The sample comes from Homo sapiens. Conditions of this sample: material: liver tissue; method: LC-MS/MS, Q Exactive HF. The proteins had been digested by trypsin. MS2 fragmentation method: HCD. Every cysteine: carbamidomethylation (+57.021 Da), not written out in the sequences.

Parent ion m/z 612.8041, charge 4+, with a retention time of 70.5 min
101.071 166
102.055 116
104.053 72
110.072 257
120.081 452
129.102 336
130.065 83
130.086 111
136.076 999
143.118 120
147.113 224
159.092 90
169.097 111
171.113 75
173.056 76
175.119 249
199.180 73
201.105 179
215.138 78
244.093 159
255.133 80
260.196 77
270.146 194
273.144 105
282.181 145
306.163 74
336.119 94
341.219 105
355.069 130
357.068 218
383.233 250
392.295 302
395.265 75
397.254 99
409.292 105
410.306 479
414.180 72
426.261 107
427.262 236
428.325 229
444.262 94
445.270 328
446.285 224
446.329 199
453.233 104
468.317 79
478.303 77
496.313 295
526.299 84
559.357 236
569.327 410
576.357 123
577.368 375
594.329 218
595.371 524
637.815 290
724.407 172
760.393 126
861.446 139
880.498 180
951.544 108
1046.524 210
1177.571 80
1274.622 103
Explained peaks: {"136.076": "immonium Y", "120.081": "immonium F", "577.368": "b6-H2O", "129.102": "y1-H2O", "496.313": "b5", "637.815": "y11 2+", "110.072": "immonium H", "383.233": "b4", "147.113": "y1", "1046.524": "y9", "270.146": "b3", "101.071": "immonium Q", "244.093": "internal DQ", "282.181": "internal PAL", "861.446": "y7", "760.393": "y6", "102.055": "immonium E", "169.097": "internal PA", "130.086": "y1-NH3", "1274.622": "y11", "397.254": "y3", "336.119": "internal YGD", "526.299": "y4", "1177.571": "y10", "468.317": "a5", "478.303": "b5-H2O", "260.196": "y2", "173.056": "internal GD", "395.265": "internal PALI", "171.113": "a2", "104.053": "immonium M", "414.180": "internal FEH"}
Best match: TPALIVYGDQDPMGQTSFEHLK at M+1
How sure: fairly confident
Chemical formula: C109H167N27O35S; Calculated mass: 2446.1839 Da; Explained intensity: 50%; Protein: Putative protein-lysine deacylase ABHD14B (ABHD14B, Q96IU4); Location: 152-173; Organism: Homo sapiens